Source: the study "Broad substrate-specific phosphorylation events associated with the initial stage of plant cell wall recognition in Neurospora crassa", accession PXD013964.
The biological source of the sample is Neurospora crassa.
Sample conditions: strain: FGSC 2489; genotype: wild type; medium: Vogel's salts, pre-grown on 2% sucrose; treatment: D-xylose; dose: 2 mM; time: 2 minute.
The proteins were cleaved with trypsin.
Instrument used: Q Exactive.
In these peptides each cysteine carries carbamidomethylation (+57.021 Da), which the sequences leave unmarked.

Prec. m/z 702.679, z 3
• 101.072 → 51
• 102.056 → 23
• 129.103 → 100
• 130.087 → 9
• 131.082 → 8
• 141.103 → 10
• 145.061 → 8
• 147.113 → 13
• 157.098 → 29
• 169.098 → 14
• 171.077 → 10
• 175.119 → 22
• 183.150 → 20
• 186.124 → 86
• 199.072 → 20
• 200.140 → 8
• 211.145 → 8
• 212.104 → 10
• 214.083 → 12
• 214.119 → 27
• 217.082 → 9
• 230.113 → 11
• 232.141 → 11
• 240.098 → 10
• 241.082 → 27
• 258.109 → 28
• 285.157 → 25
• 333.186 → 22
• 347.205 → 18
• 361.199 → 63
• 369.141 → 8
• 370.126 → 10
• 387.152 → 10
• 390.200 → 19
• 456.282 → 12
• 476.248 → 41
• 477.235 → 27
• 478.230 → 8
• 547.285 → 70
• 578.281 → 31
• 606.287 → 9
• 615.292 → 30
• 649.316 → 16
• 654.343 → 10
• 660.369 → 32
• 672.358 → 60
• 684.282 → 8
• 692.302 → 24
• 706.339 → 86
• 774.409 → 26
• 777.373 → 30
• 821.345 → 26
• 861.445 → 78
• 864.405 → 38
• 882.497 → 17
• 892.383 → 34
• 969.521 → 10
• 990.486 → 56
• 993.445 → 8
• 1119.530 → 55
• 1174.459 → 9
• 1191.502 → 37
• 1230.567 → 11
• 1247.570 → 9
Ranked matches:
1. KVEVSEPLSGSESAGATSGGEK (99%)
Mods: none
Formula: C86H144N24O37
Calculated monoisotopic mass: 2105.0124 Da
Bonds covered: 13 of 21
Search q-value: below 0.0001
Taxon: Neurospora crassa
Measured neutral mass: 2105.015 Da
Peak identities:
- y1, 147.113
- y4, 390.200
- y5, 477.235
- y6, 578.281
- y7, 649.316
- y8, 706.339
- y9, 777.373
- y10, 864.405
- y11, 993.445
- b4, 456.282
- b6, 672.358
- b8, 882.497
- b9, 969.521
- y1-H2O, 129.103
- y1-NH3, 130.087
- y5-H2O²⁺, 230.113
- b2-NH3, 211.145
- b6-H2O, 654.343
- E immonium, 102.056